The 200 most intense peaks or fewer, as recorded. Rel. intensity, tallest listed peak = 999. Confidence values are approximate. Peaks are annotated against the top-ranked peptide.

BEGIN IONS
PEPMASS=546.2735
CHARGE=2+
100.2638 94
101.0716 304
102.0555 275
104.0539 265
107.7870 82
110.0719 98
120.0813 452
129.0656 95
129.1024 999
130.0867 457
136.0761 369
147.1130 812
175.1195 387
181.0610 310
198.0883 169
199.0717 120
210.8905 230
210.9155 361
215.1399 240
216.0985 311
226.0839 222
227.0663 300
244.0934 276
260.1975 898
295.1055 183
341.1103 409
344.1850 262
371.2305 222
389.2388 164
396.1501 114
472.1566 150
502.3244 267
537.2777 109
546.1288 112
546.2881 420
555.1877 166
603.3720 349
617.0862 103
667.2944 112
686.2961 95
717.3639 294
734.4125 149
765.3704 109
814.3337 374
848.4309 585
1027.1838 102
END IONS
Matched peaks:
y1+ 147.11
y2+ 260.20
y3+ 389.24
y4+ 502.32
y5+ 603.37
y6+ 734.41
b2+ 244.09
y1-H2O+ 129.10
y1-NH3+ 130.09
y3-H2O+ 371.23
b2-H2O+ 226.08
b2-NH3+ 227.07
b4-NH3+ 341.11
b8-H2O+ 814.33
a1+ 101.07
a2+ 216.10
internal TL 215.14
internal TLE 344.19
immonium E 102.06
immonium M 104.05
Top hit: QDGGMTLELK (very strong)
PTMs: none
Precursor mass error: -0.4 ppm
Explained intensity: 58%
Source protein: Coenzyme A biosynthesis bifunctional protein CoaBC (coaBC, O35033)
Residues: 295-304
Protein's organism: Bacillus subtilis
Residues whose order the peaks leave open: Q1-D2

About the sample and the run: The analysed material came from Bacillus subtilis subsp. subtilis str. 168. The sample: strain: 168. Proteins were digested with trypsin. Instrument used: Q Exactive.